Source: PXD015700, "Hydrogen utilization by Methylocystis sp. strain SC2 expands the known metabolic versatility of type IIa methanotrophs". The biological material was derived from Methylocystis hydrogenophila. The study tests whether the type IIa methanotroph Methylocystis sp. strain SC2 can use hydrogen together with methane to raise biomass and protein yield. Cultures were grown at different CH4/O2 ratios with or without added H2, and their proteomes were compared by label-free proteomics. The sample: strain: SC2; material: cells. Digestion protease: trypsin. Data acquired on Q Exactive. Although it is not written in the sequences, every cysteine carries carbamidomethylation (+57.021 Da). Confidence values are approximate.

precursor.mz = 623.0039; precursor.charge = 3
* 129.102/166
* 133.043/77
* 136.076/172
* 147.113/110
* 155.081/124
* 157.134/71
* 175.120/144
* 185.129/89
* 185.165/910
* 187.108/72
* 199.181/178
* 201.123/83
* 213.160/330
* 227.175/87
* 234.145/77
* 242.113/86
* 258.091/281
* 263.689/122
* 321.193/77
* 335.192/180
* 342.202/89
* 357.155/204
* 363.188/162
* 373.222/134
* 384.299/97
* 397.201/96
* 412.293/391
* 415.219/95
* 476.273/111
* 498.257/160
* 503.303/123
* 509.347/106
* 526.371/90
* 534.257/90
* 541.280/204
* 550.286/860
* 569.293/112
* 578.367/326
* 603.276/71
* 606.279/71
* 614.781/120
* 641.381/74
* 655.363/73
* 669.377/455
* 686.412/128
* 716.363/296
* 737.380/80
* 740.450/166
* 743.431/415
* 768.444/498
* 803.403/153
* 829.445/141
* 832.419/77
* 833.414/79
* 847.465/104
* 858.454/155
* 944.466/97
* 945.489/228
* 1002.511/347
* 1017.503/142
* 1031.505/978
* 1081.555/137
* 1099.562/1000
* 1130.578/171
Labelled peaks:
y1 +K	147.113
y3 +SE	363.188
y4 +L	476.273
y6 +PI	686.412
y7 +G	743.431
y8 +D	858.454
y9 +S	945.489
y10 +G	1002.511
y11 +P	1099.562
y11(2+)	550.286
b4	412.293
b5 +P	509.347
b6 +C	669.377
b6(2+)	335.192
b7 +V	768.444
y1-H2O	129.102
y11-H2O	1081.555
y11-H2O(2+)	541.280
a4	384.299
a6	641.381
a7	740.450
int(PG)	155.081
int(IL-CO)	199.181
int(LS)	201.123
int(IL)	227.175
int(PGS)	242.113
int(PC)	258.091
imm(C(cam))	133.043
Hits:
  KLGIPCVPGSDGPILSEK | 0.99
Modifications: only the fixed ones; Calculated monoisotopic mass: 1865.9921 Da; Explained intensity: 53%; Bonds covered: 12 of 17; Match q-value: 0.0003; From protein: Biotin carboxylase (accC, A0A3G8M4Q0); Position in protein: 125-142; Neutral mass: 1865.990 Da
Probable second peptide in the scan: IVSDIFAYTSK/2 at m/z 622.33, with b2 213.160, y2 234.145, b4 415.219, y4 498.257, y5 569.293, y6 716.363, y7 829.445, y9 1031.505, y10 1130.578